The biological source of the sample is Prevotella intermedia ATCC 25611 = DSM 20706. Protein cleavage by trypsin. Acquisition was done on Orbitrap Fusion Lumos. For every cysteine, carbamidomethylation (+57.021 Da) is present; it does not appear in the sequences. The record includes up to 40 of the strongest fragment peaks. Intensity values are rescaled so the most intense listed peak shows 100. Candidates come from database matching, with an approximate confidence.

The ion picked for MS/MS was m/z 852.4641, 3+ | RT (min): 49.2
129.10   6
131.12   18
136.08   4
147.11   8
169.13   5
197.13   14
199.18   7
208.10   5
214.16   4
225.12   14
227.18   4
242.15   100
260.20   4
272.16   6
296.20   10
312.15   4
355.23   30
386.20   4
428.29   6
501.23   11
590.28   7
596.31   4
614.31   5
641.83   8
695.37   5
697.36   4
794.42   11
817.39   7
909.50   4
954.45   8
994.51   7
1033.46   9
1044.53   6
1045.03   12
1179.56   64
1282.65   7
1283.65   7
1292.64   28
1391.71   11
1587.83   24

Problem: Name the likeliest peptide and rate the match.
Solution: LQIITGLNDPVVLPQHCYSFLK
Confidence: high

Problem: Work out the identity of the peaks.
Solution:
- b2, 242.15
- y9, 1179.56
- b3, 355.23
- y10, 1292.64
- y13, 1587.83
- internal PV, 197.13
- b2-NH3, 225.12
- y18²⁺ M+1, 1045.03
- y11, 1391.71
- y13²⁺, 794.42
- internal PVV, 296.20
- y1, 147.11
- y7, 954.45
- y6, 817.39
- y9²⁺, 590.28
- internal II-CO, 199.18
- y18²⁺, 1044.53
- y1-H2O, 129.10
- internal ITG, 272.16
- internal PV-CO, 169.13
- a2, 214.16
- y2, 260.20
- immonium Y, 136.08
- internal TGLN, 386.20
- internal DPV, 312.15
- internal II, 227.18

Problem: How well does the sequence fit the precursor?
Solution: The theoretical m/z is 852.4612, which gives an error of +3.4 ppm.

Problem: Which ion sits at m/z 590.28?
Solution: Ion y9²⁺ is the peak at m/z 590.28: the last 9 residues (PQHCYSFLK), charge 2+.

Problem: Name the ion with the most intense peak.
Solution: The peak at m/z 242.15 comes from b2, that is, the first 2 residues (LQ), charge 1+.